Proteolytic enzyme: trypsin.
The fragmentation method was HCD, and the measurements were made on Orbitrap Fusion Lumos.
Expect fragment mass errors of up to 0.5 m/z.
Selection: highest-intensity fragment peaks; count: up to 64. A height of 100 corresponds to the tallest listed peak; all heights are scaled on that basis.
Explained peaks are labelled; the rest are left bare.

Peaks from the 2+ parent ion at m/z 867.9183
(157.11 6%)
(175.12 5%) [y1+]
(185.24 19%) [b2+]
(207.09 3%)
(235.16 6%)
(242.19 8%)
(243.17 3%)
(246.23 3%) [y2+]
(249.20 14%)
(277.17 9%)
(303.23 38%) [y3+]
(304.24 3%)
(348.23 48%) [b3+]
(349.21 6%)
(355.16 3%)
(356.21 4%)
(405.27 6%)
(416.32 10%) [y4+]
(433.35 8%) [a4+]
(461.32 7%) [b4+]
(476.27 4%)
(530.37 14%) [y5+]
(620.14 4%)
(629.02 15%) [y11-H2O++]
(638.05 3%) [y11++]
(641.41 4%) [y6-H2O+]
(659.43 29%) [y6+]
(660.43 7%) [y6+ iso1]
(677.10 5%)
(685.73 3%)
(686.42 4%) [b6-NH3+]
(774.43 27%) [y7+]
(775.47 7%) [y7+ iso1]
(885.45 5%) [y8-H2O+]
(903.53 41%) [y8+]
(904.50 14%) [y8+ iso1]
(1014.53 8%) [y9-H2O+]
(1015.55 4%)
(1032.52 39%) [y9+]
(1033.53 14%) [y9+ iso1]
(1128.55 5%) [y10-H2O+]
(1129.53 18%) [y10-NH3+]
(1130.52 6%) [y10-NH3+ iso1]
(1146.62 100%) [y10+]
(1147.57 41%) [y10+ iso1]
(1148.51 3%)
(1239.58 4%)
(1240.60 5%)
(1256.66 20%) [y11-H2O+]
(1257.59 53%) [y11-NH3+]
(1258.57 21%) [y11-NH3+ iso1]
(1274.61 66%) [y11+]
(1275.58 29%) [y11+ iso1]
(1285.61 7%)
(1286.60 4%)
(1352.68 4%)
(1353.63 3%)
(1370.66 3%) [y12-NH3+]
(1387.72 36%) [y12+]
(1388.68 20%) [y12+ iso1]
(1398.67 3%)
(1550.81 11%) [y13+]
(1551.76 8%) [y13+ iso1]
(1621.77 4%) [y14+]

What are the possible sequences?
IAYLQNEEDENIGAR
Conf.: 0.99
Lower-ranked matches: none

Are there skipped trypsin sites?
None.

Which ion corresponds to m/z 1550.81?
The peak at m/z 1550.81 is y13+: the last 13 residues (YLQNEEDENIGAR), charge 1+.

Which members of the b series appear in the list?
b2, b3 and b4.